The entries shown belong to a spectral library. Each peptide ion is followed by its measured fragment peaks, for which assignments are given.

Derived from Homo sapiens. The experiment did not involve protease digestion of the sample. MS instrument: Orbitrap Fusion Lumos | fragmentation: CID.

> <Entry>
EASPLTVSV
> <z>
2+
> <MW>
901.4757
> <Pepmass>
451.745
# m/z;rel_int;annotation
151.080;2;
151.087;3;
159.113;9;
173.117;1;
178.261;11;
184.073;3;
187.108;12;y2-H2O
205.118;64;y2
218.154;6;
268.152;5;
270.108;16;b3-H2O
282.150;3;
286.176;1;y3-H2O
288.118;13;b3
303.137;4;
304.186;64;y3
339.166;3;
340.685;3;
349.688;3;
363.177;2;
364.129;1;
373.133;18;
375.196;3;
375.646;1;
379.120;1;
384.199;17;
393.205;29;
394.168;3;
400.673;3;
401.729;2;
405.234;23;y4
408.652;4;
410.733;2;
415.173;4;
415.724;1;
416.202;2;
421.174;12;
424.729;26;
429.180;3;
430.179;52;
433.144;10;
433.182;14;
433.217;3;
433.734;66;
434.104;3;
470.105;5;
480.245;11;b5-H2O
498.255;15;b5
518.320;2;y5
559.327;7;
563.288;4;
566.302;2;
570.294;3;
581.292;37;b6-H2O
599.303;52;b6
615.370;45;y6
642.204;6;
662.350;12;
680.361;24;b7-H2O
698.371;100;b7
702.401;2;y7
749.382;6;
767.393;17;b8-H2O
785.404;36;b8
//
Assignment confidence: 99%